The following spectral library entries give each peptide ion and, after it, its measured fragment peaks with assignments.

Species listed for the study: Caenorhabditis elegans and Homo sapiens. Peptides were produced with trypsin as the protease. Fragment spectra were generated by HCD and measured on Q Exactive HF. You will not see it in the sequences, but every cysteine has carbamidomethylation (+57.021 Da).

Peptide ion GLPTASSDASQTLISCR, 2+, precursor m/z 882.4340
pic 129.103 intensité 256
pic 136.076 intensité 294
pic 138.055 intensité 180
pic 147.113 intensité 279
pic 171.113 intensité 545 (b2)
pic 175.119 intensité 892 (y1)
pic 181.097 intensité 568 (PT-18 internal)
pic 183.114 intensité 285 (IS-18 internal)
pic 183.150 intensité 214 (LP-28 internal)
pic 199.107 intensité 564 (PT internal)
pic 201.124 intensité 286 (IS internal)
pic 211.144 intensité 185 (LP internal)
pic 229.118 intensité 367
pic 252.133 intensité 496 (PTA-18 internal)
pic 259.105 intensité 368
pic 270.146 intensité 220 (PTA internal)
pic 276.167 intensité 222
pic 342.131 intensité 186
pic 357.178 intensité 307 (PTAS internal)
pic 377.217 intensité 207
pic 422.182 intensité 848 (y3)
pic 470.191 intensité 274
pic 505.272 intensité 323
pic 535.269 intensité 413 (y4)
pic 559.237 intensité 219 (PTASSD internal)
pic 634.320 intensité 299
pic 648.351 intensité 183 (y5)
pic 721.351 intensité 590
pic 749.410 intensité 352
pic 788.379 intensité 267 (y15-18(2+))
pic 792.385 intensité 695
pic 797.382 intensité 520 (y15(2+))
pic 877.454 intensité 254 (y7)
pic 964.488 intensité 433 (y8)
pic 1035.527 intensité 651 (y9)
pic 1150.543 intensité 431 (y10)
pic 1237.588 intensité 729 (y11)
pic 1324.617 intensité 999 (y12)
pic 1395.653 intensité 718 (y13)
pic 1496.707 intensité 319 (y14)
Est. probability: 0.99